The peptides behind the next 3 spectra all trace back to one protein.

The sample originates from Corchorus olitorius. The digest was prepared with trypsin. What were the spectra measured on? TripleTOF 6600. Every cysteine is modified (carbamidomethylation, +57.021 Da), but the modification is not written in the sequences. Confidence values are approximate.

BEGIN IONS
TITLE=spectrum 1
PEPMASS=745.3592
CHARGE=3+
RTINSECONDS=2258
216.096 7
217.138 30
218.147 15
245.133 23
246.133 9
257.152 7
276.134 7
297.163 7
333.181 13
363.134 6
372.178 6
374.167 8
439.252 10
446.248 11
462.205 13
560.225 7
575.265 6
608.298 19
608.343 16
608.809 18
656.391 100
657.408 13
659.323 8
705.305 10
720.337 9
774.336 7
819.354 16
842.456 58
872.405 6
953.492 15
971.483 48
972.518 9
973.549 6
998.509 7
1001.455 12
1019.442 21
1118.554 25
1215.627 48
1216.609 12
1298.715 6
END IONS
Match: VSQM[+15.9949]IEDAEPFEGEPLLDAK, almost certain, 99%
Annotation:
y6 656.391
y8 842.456
y11 1215.627
y9 971.483
y10 1118.554
b9 1019.442
y11²⁺ 608.298
y11²⁺+i 608.809
b7 819.354
y9-H2O 953.492
y2 218.147
y3 333.181
b4 462.205
b9-H2O 1001.455
y4 446.248
int(PLLD) 439.252
int(EPF) 374.167
int(SQ) 216.096
b3-H2O 297.163
int(PFEGE) 560.225
int(SQM[+15.9949]) 363.134
b5 575.265
b8-H2O 872.405

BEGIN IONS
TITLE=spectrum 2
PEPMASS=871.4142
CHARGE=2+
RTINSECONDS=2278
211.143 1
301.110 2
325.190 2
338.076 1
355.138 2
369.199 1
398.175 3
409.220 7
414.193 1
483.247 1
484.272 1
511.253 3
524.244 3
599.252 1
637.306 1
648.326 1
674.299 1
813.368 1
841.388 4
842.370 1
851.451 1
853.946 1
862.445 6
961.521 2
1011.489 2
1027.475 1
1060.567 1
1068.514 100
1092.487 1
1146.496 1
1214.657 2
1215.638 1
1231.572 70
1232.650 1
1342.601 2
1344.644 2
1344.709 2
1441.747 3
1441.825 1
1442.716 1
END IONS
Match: ADNPLYGCTLIDYAR, almost certain, 99%
Annotation:
y9 1068.514
y10 1231.572
y3 409.220
y12 1441.747
b5 511.253
y4 524.244
b4 398.175
b3 301.110
y11 1344.644
y8 1011.489
int(NPL) 325.190
y7 851.451
a5 483.247
b6 674.299
y5 637.306
int(PL) 211.143

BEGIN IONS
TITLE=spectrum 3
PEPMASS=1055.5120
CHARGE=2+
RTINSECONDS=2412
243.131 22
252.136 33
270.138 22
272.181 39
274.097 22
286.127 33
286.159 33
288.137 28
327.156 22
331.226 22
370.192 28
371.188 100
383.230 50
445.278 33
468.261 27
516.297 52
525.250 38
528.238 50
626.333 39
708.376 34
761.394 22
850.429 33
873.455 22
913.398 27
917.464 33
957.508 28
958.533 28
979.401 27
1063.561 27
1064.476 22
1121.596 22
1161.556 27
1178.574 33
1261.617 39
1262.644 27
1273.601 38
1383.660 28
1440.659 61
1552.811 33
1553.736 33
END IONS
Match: IEQWIDFASM[+15.9949]EIDANIAK, almost certain, 99%
Annotation:
b3 371.188
y13 1440.659
y5 516.297
y12-CH4SO 1261.617
y14 1553.736
y4 445.278
y11 1178.574
y11-NH3 1161.556
b2 243.131
y3 331.226
y8 873.455

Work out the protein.
Translation elongation factor EF1B, gamma chain, conserved (COLO4_17703, A0A1R3JBT3).

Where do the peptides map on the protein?
ADNPLYGCTLIDYAR (79-93), IEQWIDFASMEIDANIAK (94-111), VSQMIEDAEPFEGEPLLDAK (398-417).

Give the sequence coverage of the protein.
The protein has 420 residues and they cover 53 of them (13%).